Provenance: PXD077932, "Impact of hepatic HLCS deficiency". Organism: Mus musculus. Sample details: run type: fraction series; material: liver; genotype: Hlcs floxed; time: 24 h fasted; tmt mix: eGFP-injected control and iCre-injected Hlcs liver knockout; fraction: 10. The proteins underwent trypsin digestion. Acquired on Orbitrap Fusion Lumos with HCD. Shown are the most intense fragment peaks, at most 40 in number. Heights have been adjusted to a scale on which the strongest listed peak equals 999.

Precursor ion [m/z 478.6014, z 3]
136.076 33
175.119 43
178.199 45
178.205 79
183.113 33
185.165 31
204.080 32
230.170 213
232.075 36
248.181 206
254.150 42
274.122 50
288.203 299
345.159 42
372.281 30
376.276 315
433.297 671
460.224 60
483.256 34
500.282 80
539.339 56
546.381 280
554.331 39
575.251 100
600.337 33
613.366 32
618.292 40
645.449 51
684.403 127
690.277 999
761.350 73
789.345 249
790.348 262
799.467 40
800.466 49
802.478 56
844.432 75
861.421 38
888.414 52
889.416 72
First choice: [TMT6plex]-DDDDVVIGK[TMT6plex]
Estimated probability: 99%
Formula: C56[13C]8H106N12[15N]2O22
Calculated monoisotopic mass: 1432.7815 Da
Mass error: +0.6 ppm
Cleavages seen: 7 of 8
Taxon: Mus musculus
Precursor neutral mass: 1432.782 Da
Order taken from the database: D1-D2
What each peak is: 376.276 -> y1 +K[TMT6plex] | 433.297 -> y2 +G | 546.381 -> y3 +I | 645.449 -> y4 +V | 460.224 -> b2 +[TMT6plex]-DD | 575.251 -> b3 +D | 690.277 -> b4 +D | 789.345 -> b5 +V | 888.414 -> b6 +V | 761.350 -> a5 | 230.170 -> whole tag